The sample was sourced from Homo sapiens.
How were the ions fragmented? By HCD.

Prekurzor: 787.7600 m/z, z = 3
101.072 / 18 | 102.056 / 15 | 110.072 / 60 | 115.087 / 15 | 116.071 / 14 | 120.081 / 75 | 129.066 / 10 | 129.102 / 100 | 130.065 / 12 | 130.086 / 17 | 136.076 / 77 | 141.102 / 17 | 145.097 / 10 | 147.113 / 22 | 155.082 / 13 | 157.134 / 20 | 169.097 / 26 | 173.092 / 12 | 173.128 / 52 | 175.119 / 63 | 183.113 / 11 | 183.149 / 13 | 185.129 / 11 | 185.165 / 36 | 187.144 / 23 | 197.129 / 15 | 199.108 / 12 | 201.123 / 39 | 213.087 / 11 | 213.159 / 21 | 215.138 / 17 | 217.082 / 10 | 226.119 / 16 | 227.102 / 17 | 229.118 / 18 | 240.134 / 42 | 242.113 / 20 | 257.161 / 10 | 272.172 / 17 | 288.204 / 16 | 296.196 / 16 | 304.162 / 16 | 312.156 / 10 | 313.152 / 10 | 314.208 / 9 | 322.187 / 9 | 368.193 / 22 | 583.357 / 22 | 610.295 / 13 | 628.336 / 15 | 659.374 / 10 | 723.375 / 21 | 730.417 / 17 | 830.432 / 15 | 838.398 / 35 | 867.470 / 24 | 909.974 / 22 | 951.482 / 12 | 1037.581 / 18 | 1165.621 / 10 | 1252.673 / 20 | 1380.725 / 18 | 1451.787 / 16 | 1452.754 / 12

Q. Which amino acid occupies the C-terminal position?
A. Arginine, R.

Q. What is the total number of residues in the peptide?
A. Residue count: 24.

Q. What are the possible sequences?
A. {"VLTASAPAAQAGASQGLHALLEER": "high"}

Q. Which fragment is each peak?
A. 175.12 -> y1 | 304.16 -> y2 | 659.37 -> y5 | 730.42 -> y6 | 867.47 -> y7 | 1037.58 -> y9 | 1165.62 -> y10 | 1252.67 -> y11 | 1380.73 -> y13 | 1451.79 -> y14 | 909.97 -> y18++ | 213.16 -> b2 | 314.21 -> b3 | 296.20 -> b3-H2O | 185.17 -> a2 | 240.13 -> internal APA | 322.19 -> internal LHA | 368.19 -> internal PAAQ | 101.07 -> imm. Q | 102.06 -> imm. E | 110.07 -> imm. H

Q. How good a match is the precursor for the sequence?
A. From the calculated m/z, 787.7556, an error of +5.6 ppm follows.

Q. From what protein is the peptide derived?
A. Coiled-coil and C2 domain-containing protein 1B (CC2D1B, Q5T0F9), residues 150 to 173.

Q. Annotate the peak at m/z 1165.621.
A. m/z 1165.621: y10, the last 10 residues (QGLHALLEER), charge 1+.

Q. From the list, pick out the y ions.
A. y1, y2, y5, y6, y7, y9, y10, y11, y13, y14 and y18.